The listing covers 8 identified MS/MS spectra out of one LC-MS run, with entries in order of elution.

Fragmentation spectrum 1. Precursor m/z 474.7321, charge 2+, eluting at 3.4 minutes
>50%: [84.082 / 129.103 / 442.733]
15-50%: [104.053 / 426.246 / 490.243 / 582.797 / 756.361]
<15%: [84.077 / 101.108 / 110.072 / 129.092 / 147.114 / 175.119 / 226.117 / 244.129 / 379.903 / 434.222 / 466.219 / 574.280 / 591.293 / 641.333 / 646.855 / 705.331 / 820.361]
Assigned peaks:
  175.119 y1
  490.243 y4
  591.293 y5
  705.331 y6
  820.361 y7
  244.129 b2
  426.246 y4-CH4SO
  641.333 y6-CH4SO
  756.361 y7-CH4SO
  226.117 b2-H2O
  101.108 a1
  442.733 parent-CH4SO++
  466.219 parent-NH3++
  84.082 immonium K-NH3
  104.053 immonium M
Best match: KDNTPAM[+15.9949]R - 0.99
Share of listed intensity explained: 62% | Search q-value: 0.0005 | Protein: Protein disulfide-isomerase (100121753, A0A7M7G6G1)

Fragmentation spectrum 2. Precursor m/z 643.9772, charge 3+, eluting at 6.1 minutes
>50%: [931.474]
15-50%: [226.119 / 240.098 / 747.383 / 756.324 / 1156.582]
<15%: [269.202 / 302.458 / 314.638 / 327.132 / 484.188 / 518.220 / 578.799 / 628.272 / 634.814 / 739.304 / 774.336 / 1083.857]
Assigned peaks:
  747.383 y6
  931.474 y8
  1156.582 y10
  578.799 y10++
  518.220 b5
  774.336 b7
  240.098 b2-NH3
  327.132 b3-NH3
  628.272 b6-H2O
  756.324 b7-H2O
  226.119 QP internal
Best match: QQSSSQQPQPSPTQHHK - 0.90
Share of listed intensity explained: 83% | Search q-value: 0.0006

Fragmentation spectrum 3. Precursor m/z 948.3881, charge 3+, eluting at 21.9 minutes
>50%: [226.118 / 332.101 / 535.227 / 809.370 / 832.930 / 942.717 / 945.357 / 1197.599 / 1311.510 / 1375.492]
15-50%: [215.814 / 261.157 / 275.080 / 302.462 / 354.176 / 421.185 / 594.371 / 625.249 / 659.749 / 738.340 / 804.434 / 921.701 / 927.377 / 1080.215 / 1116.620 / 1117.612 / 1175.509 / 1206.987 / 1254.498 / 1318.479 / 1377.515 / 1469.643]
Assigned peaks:
  261.157 y2
  421.185 y3
  535.227 y4
  945.357 y7
  1318.479 y10
  659.749 y10++
  1375.492 y11
  1206.987 y20++
  275.080 b2
  332.101 b3
  625.249 b6
  738.340 b7
  809.370 b8
  1311.510 y11-CH4SO
  942.717 parent-NH3+++
Best match: C[+57.0215]NGVGHIAKDC[+57.0215]QQGPEM[+15.9949]SC[+57.0215]YNC[+57.0215]NK - 0.99
Share of listed intensity explained: 56% | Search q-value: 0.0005 | Protein: CCHC-type domain-containing protein (100114151, K7IM87)

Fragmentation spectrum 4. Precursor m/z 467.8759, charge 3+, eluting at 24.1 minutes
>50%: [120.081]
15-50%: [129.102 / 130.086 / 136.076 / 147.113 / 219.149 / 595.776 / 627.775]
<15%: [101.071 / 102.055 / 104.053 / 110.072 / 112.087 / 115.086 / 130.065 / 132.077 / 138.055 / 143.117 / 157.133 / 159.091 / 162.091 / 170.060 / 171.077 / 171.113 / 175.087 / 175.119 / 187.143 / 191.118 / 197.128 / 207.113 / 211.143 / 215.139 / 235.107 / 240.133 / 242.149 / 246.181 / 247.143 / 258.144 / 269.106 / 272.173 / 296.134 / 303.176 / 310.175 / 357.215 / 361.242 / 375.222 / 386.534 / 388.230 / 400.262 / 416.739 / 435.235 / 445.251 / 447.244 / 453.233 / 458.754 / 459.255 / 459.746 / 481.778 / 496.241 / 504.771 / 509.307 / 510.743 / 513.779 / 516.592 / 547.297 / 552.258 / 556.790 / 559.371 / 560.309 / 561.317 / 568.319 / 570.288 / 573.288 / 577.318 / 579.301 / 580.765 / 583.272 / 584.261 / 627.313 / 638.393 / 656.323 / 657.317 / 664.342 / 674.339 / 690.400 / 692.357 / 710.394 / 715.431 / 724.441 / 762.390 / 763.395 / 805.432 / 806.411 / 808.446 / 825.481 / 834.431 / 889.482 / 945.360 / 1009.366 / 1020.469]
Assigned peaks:
  147.113 y1
  246.181 y2
  375.222 y3
  453.233 y7++
  1020.469 y8
  510.743 y8++
  584.261 y9++
  627.775 y10++
  235.107 b2
  129.102 y1-H2O
  130.086 y1-NH3
  357.215 y3-H2O
  552.258 y9-CH4SO++
  595.776 y10-CH4SO++
  207.113 a2
  102.055 immonium E
  104.053 immonium M
  112.087 immonium R-NH3
  120.081 immonium F
Best match: FSM[+15.9949]DVC[+57.0215]RDEVK - 0.99
Share of listed intensity explained: 45% | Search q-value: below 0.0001 | Protein: glutamate dehydrogenase [NAD(P)(+)] (100123602, A0A7M7GH58)

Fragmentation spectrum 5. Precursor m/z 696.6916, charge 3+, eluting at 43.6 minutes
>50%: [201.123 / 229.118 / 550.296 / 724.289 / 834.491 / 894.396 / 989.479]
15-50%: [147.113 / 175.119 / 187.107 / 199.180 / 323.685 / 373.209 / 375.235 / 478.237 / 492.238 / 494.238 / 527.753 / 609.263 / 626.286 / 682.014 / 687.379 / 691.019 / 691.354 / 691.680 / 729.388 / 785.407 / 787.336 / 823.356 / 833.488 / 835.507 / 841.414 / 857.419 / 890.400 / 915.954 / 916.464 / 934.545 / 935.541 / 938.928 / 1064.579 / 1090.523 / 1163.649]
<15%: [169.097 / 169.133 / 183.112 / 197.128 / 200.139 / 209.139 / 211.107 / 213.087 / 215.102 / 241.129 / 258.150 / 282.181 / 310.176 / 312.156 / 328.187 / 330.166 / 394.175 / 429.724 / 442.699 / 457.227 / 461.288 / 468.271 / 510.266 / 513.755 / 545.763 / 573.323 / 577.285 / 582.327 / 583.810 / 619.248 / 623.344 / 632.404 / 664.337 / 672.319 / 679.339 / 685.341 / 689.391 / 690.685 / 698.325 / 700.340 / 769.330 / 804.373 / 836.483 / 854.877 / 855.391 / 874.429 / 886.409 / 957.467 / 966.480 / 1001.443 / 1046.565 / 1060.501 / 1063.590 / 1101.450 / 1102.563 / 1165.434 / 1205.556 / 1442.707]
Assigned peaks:
  175.119 y1
  375.235 y3
  323.685 y5++
  429.724 y7++
  550.296 y9++
  700.340 y12++
  785.407 y14++
  915.954 y16++
  989.479 b9
  1102.563 b10
  664.337 b12++
  1442.707 b13
  857.419 b15++
  957.467 b17++
  841.414 y7-NH3
  241.129 b2-NH3
  690.685 parent-H2O+++
  691.019 parent-NH3+++
  691.354 parent-NH3+++ isotope
  916.464 y16++ isotope
Best match: TRNFGIGQDIQPDRDLSR - 0.99
Share of listed intensity explained: 29% | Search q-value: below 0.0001 | Protein: 60S ribosomal protein L7a (A0A7M6UVP5)
Probable second peptide in the scan: DVPATNC[+57.0215]KDPVAVDDMTSR (3+, m/z 697.65): b2 215.102, b3 312.156, y4 494.238, y5 609.263, y6 724.289, y7 823.356, b8 886.409, y8 894.396, y10 1090.523

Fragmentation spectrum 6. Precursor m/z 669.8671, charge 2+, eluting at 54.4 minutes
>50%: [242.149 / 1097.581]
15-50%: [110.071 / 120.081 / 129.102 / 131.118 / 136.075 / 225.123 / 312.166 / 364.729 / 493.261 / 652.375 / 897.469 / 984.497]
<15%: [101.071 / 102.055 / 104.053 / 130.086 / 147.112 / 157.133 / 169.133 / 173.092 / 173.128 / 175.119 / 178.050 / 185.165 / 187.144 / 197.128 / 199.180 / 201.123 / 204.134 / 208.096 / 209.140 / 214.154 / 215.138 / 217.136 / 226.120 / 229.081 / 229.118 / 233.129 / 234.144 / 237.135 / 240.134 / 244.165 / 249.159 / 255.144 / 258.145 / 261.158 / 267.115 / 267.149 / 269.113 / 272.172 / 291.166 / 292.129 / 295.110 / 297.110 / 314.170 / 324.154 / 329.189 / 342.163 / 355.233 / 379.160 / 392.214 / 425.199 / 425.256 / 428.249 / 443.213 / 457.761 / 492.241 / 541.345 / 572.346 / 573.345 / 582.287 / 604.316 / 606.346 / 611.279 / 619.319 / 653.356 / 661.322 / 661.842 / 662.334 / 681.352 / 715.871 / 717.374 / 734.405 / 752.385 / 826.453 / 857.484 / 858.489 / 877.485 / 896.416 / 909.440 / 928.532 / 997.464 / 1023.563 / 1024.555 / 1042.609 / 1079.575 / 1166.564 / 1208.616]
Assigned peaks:
  147.112 y1
  204.134 y2
  291.166 y3
  392.214 y4
  493.261 y5
  606.346 y6
  734.405 y7
  897.469 y8
  984.497 y9
  1097.581 y10
  242.149 b2
  355.233 b3
  129.102 y1-H2O
  130.086 y1-NH3
  717.374 y7-NH3
  1079.575 y10-H2O
  1208.616 y11-NH3
  604.316 y11-H2O++
  225.123 b2-NH3
  214.154 a2
  173.128 IS-CO internal
  187.144 LT-CO internal
  197.128 LT-H2O internal
  201.123 IS internal
  215.138 LT internal
  292.129 YQ internal
  379.160 SYQ internal
  492.241 QISY internal
  101.071 immonium Q
  136.075 immonium Y
Best match: LQISYQLTTSGK - 0.99
Share of listed intensity explained: 51% | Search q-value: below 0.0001 | Protein: Coatomer subunit alpha (A0A7M7H8T3)

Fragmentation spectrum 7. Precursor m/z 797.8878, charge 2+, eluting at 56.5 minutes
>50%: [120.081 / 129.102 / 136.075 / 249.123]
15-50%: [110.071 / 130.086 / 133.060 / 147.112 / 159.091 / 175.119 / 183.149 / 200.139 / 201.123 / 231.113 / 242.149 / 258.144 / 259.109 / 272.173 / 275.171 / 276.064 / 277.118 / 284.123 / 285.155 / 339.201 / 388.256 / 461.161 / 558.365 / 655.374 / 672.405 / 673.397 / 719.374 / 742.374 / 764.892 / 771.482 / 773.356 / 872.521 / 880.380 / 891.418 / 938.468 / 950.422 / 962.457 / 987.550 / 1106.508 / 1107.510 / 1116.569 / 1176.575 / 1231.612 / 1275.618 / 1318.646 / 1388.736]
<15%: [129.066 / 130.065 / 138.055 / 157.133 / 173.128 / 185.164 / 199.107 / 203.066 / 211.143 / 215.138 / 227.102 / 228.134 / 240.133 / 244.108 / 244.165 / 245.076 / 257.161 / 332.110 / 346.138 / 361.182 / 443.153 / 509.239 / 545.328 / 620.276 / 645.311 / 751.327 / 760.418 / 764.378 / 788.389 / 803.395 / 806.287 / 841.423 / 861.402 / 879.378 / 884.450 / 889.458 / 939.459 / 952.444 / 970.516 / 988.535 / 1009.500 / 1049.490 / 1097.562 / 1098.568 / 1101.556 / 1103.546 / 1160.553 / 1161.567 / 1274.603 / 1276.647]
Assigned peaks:
  147.112 y1
  275.171 y2
  388.256 y3
  558.365 y5
  672.405 y6
  771.482 y7
  872.521 y8
  987.550 y9
  1231.612 y11
  1318.646 y12
  277.118 b2
  129.102 y1-H2O
  130.086 y1-NH3
  257.161 y2-H2O
  258.144 y2-NH3
  655.374 y6-NH3
  970.516 y9-NH3
  1098.568 y10-H2O
  259.109 b2-H2O
  346.138 b3-H2O
  461.161 b4-H2O
  806.287 b7-H2O
  249.123 a2
  285.155 NGI internal
  332.110 SDE internal
  120.081 immonium F
Best match: EFSDEDTVNGIIQK - 0.90
Share of listed intensity explained: 40% | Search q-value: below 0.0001 | Protein: Heat shock protein 75 kDa, mitochondrial (A0A7M7Q761)
Probable second peptide in the scan: GWDQGVAQMC[+57.0215]VGER (2+, m/z 796.85): y1 175.119, b2 244.108, y3 361.182, y6 751.327, y7 879.378, y8 950.422, y9 1049.490, y10 1106.508

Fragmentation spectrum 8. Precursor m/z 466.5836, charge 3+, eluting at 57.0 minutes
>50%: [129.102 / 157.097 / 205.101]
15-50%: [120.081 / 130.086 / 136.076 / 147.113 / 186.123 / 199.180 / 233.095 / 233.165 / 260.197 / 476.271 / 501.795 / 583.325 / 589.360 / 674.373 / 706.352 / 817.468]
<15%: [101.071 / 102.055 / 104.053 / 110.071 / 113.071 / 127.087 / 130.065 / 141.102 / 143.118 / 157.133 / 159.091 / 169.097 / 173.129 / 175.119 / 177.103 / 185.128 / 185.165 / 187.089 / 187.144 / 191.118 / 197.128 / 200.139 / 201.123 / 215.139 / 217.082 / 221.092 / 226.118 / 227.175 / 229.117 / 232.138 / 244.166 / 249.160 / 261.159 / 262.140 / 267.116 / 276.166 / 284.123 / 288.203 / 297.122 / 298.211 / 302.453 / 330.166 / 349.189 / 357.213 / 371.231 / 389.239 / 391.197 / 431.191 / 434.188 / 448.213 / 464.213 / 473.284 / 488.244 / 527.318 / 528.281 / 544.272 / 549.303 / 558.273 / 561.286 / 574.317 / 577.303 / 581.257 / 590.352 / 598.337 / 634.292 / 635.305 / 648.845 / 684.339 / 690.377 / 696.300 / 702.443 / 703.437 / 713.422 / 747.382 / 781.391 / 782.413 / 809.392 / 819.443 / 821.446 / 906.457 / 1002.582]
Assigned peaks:
  147.113 y1
  260.197 y2
  389.239 y3
  476.271 y4
  589.360 y5
  702.443 y6
  817.468 y7
  473.284 y8++
  1002.582 y9
  501.795 y9++
  583.325 y10++
  648.845 y11++
  233.095 b2
  696.300 b6
  809.392 b7
  129.102 y1-H2O
  130.086 y1-NH3
  371.231 y3-H2O
  574.317 y10-H2O++
  205.101 a2
  781.391 a7
  330.166 ISE internal
  349.189 YGK internal
  357.213 KDL internal
  464.213 YGKD internal
  102.055 immonium E
  104.053 immonium M
  136.076 immonium Y
Best match: TMYGKDLISELK - 0.99
Share of listed intensity explained: 47% | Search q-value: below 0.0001 | Protein: Annexin (100113566, A0A7M7ITC4)
Probable second peptide in the scan: ALLWTDGR (2+, m/z 466.25): y1 175.119, b2 185.128, y2 232.138, b3 298.211, y4 448.213, y5 634.292, y6 747.382

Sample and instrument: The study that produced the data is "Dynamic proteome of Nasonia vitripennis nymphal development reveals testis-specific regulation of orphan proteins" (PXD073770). The sample was obtained from Nasonia vitripennis. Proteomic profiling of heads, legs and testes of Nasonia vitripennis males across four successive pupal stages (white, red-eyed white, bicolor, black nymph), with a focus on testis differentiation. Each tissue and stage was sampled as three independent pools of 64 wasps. Digestion enzyme: trypsin. Measurements were performed with Q Exactive HF as the instrument.